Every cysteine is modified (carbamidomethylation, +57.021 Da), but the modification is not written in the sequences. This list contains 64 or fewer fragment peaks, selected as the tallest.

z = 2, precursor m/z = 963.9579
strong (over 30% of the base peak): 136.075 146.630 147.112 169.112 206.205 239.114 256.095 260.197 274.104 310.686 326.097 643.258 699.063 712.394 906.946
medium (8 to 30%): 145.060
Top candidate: SGEYSQSDLFTHISDIK
Confidence: 45%
Not ruled out: SGEYSQSDIFTHISDIK [45%]
Annotated peaks (first sequence):
274.104 → b3
260.197 → y2
147.112 → y1
712.394 → y6
256.095 → b3-H2O
239.114 → int(TH)
136.075 → immonium Y
145.060 → b2

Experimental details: Sample conditions: organism: Helicobacter pylori. Proteins were subjected to digestion with trypsin.